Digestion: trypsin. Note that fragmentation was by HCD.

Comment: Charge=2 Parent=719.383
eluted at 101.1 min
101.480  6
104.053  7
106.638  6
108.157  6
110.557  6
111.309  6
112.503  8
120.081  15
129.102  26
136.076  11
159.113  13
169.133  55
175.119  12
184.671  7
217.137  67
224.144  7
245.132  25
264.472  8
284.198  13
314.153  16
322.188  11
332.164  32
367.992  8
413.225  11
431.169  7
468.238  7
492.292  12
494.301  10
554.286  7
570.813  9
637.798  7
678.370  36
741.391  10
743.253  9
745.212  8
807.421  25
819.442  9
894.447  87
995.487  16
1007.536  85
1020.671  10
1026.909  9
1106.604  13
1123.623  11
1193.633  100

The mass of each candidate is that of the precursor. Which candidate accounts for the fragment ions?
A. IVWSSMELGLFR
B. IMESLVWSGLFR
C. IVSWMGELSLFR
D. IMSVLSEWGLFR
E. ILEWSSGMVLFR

The answer is D. Match counts for b and y ions: 3 for A, 5 for B, 2 for C, 11 for D and 2 for E.

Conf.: 0.99
What each peak is:
y1: 175.12
y2: 322.19
y4: 492.29
y5: 678.37
y6: 807.42
y7: 894.45
y8: 1007.54
y9: 1106.60
y10: 1193.63
b2: 245.13
b3: 332.16
b3-H2O: 314.15
b4-H2O: 413.23
a2: 217.14
imm(M): 104.05
imm(F): 120.08